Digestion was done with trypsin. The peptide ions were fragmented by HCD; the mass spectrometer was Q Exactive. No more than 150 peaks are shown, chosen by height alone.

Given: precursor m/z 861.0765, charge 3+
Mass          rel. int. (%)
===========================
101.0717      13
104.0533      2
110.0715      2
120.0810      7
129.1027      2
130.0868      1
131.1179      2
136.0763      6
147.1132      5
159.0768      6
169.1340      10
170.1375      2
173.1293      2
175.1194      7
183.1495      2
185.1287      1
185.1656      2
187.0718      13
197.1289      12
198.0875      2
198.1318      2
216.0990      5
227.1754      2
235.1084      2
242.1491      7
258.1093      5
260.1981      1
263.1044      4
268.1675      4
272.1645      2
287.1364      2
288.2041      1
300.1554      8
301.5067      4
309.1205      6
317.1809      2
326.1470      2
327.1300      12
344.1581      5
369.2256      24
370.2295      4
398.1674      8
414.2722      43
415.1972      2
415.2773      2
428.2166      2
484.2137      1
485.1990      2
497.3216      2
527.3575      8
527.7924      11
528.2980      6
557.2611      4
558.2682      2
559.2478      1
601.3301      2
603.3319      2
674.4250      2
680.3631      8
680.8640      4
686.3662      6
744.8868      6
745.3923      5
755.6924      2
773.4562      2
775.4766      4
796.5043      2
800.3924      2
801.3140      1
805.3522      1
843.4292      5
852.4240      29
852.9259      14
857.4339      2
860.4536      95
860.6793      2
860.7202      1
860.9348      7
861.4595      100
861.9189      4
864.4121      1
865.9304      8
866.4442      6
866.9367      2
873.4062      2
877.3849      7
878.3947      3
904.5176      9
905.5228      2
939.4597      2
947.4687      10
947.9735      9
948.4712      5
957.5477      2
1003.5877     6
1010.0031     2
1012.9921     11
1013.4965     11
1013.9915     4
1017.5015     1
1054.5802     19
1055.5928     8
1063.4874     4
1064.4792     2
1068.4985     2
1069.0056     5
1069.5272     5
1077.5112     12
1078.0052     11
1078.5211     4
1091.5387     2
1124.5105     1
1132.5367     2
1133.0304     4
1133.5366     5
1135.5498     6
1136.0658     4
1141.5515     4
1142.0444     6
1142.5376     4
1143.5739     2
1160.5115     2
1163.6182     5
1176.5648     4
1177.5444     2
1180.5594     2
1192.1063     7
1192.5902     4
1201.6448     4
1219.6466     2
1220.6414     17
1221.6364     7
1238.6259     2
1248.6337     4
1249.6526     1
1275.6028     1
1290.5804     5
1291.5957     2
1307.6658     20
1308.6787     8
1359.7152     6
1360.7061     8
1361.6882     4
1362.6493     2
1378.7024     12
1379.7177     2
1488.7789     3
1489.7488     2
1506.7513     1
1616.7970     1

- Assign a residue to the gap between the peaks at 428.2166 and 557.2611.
  The gap equals 129.0445 and corresponds to glutamate (E), which has a residue mass of 129.0426.

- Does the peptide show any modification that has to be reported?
  Modifications to report: none.

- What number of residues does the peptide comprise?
  Length: 22 residues.

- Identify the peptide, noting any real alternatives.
  #1 DALQEMYNQEGTFPGQQFKPPR (confidence 99%)

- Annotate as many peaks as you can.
  369.2256 is y3; 1054.5802 is y9; 101.0717 is imm. Q; 187.0718 is b2; 1077.5112 is y18++; 527.7924 is y9++; 1078.0052 is y18++ iso1; 1012.9921 is y17++; 1013.4965 is y17++ iso1; 947.4687 is y16++; 947.9735 is y16++ iso1; 680.3631 is y12++; 300.1554 is b3; 865.9304 is y15++; 1055.5928 is y9 iso1; 175.1194 is y1; 120.0810 is imm. F; 528.2980 is y9++ iso1; 744.8868 is y13++; 1359.7152 is y12; 159.0768 is a2; 1142.0444 is y19++ iso1; 686.3662 is internal-PGQQFK; 136.0763 is imm. Y; 1069.0056 is y18-NH3++; 745.3923 is y13++ iso1; 1133.5366 is y19-NH3++ iso1; 948.4712 is y16++ iso2; 370.2295 is y3 iso1; 1141.5515 is y19++; 1133.0304 is y19-NH3++; 680.8640 is y12++ iso1; 1013.9915 is y17++ iso2; 557.2611 is b5; 1201.6448 is y10; 1142.5376 is y19++ iso2; 1488.7789 is y13; 601.3301 is y10++; 558.2682 is internal-PGQQF; 1068.4985 is y18-H2O++; 272.1645 is a3; 857.4339 is y15-NH3++; 497.3216 is y4; 428.2166 is b4; 1132.5367 is y19-H2O++; 800.3924 is y14-NH3++; 104.0533 is imm. M; 1616.7970 is y14

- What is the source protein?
  1-acylglycerol-3-phosphate O-acyltransferase 3 (AGPAT3, A0A1D5PUB7, Gallus gallus), residues 282 to 303.

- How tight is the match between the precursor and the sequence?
  theoretical_mz=861.0762; error=+0.4 ppm.

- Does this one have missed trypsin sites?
  There are none.

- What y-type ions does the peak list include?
  y1, y3, y4, y9, y10, y12, y13, y14, y15, y16, y17, y18 and y19.